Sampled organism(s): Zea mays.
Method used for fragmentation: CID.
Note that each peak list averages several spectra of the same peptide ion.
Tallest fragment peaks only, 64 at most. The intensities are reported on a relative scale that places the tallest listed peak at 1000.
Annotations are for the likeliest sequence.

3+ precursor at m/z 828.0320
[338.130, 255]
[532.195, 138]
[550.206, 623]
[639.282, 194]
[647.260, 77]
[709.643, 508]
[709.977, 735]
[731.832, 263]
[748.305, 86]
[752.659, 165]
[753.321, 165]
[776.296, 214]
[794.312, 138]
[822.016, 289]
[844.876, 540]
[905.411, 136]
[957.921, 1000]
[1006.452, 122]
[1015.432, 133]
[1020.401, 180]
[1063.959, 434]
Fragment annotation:
905.411  y7
1006.452  y8 +T
731.832  y12^2
844.876  y14^2 +PE
957.921  y16^2 +PE
1015.432  y17^2 +D
1063.959  y18^2 +P
709.643  y18^3
752.659  y19^3 +E
794.312  b7
1020.401  b9 +PE
338.130  b3-H2O
550.206  b5-H2O
647.260  b6-H2O
776.296  b7-H2O
822.016  p-H2O^3
709.977  y18^3 13C
Best match: EPEPDPEPEPMEVTEEDKEQK
Reliability: 0.90
Not ruled out: -
Matched intensity: 91%
Bonds covered: 8 of 20